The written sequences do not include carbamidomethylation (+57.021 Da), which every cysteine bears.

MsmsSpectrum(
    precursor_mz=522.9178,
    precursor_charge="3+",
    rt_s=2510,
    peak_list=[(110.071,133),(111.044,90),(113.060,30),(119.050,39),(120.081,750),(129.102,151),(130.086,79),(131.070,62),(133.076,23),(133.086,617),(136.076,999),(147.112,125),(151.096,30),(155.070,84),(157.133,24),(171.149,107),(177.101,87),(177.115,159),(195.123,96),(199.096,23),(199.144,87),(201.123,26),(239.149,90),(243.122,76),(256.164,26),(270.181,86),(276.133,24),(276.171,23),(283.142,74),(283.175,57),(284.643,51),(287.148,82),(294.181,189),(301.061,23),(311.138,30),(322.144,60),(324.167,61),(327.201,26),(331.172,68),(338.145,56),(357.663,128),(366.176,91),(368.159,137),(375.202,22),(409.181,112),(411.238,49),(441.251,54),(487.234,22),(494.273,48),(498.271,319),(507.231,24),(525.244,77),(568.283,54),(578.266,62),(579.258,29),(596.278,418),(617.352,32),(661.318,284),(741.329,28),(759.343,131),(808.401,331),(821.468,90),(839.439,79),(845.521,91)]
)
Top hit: SVHSNAYFYGFFK [99%]
Molecular formula: C77H99N17O19
Calculated monoisotopic mass: 1565.7303 Da
Mass error: +0.8 ppm
Cleavages seen: 9 of 12
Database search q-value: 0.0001
Protein: CAAX prenyl protease (NEZAVI_LOCUS10114, A0A9P0HFC6)
Location: 248-260
Organism: Nezara viridula
Precursor neutral mass: 1565.732 Da
Residues whose order the peaks leave open: S1-H3, S4-N5
Fragment assignments:
110.071	H immonium
120.081	F immonium
129.102	y1-H2O
130.086	y1-NH3
136.076	Y immonium
147.112	y1
276.171	y2-H2O
283.142	int(YF-CO)
294.181	y2
311.138	int(YF)
324.167	b3
331.172	y5 2+
368.159	int(FYG)
441.251	y3
498.271	y4
507.231	b5-H2O
525.244	b5
568.283	a6
578.266	b6-H2O
579.258	b6-NH3
596.278	b6
741.329	b7-H2O
759.343	b7
808.401	y6

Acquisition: The sample was taken from Nezara viridula. Conditions of this sample: material: salivary glands; sex and stage: mature female; extract: soluble protein extract, trypsin digest. The protein sample was treated with trypsin for digestion. What were the spectra measured on? Q Exactive Plus.